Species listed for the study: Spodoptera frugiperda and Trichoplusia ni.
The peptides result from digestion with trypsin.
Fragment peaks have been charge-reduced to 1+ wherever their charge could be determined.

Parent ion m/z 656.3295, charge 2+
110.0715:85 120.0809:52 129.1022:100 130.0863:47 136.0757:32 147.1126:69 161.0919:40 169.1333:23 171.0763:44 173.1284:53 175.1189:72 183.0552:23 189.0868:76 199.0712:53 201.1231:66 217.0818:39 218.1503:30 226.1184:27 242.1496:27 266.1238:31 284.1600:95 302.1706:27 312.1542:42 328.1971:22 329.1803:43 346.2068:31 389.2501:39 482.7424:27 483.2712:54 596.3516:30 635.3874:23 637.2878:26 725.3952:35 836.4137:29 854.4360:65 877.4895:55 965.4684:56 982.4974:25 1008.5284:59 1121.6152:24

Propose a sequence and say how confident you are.
#1 ESLQEELHQAK (prob. 0.99)

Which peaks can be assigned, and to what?
y1 = 147.1126, y2 = 218.1503, y3 = 346.2068, y4 = 483.2712, y5 = 596.3516, y6 = 725.3952, y7 = 854.4360, y8 = 982.4974, b2 = 217.0818, y1-H2O = 129.1022, y1-NH3 = 130.0863, y2-NH3 = 201.1231, y3-H2O = 328.1971, y3-NH3 = 329.1803, y8-NH3 = 965.4684, y8-H2O^2 = 482.7424, b2-H2O = 199.0712, b3-H2O = 312.1542, a2 = 189.0868, a3 = 302.1706, int(LQ) = 242.1496, int(HQ) = 266.1238, immonium H = 110.0715

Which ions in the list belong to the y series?
y1, y2, y3, y4, y5, y6, y7 and y8.

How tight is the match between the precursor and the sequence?
By calculation the m/z is 656.3306, which means an error of -1.7 ppm.

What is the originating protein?
Ribosome-binding protein 1 isoform X1 (LOC118275350, A0A9R0DQW3, Spodoptera frugiperda), residues 869 to 879 (not unique: other genes encoding it, 1).

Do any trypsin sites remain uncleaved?
Count: 0.